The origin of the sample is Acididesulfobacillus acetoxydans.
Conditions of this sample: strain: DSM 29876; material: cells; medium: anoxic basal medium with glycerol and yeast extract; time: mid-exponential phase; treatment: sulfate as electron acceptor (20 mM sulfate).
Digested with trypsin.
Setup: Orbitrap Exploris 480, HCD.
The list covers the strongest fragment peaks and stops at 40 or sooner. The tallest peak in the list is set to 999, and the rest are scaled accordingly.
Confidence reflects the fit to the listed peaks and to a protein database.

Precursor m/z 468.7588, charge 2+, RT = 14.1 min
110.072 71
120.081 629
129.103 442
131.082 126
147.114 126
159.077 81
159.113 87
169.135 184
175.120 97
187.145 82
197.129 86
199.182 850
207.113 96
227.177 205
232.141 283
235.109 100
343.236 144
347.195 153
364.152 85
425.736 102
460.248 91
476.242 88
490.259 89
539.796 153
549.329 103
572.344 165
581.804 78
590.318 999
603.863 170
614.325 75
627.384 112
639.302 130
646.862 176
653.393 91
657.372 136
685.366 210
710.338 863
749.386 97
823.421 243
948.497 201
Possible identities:
  LLAYEAEK 99%
Modified residues: none | Bond coverage: 6 of 7 | Protein: CRISPR-associated protein TM1802 (DEACI_0127, A0A8S0Y048) | Species: Acididesulfobacillus acetoxydans | Precursor neutral mass: 935.503 Da | Order not fixed by the main ion series: A6-E7
Peak assignments:
590.318: b(5)
710.338: y(6)
199.182: a(2)
129.103: y(1)-H2O
823.421: y(7)
227.177: b(2)
347.195: y(3)
639.302: y(5)
147.114: y(1)
235.109: internal-AY
207.113: internal-AY-CO
460.248: precursor-NH3++
476.242: y(4)
364.152: internal-AYE
Likely interfering peptide: ALRGESAFGTAPVK, charge 3, m/z 468.60; its peaks: y(3) 343.236, y(6) 572.344, b(6) 614.325, b(7) 685.366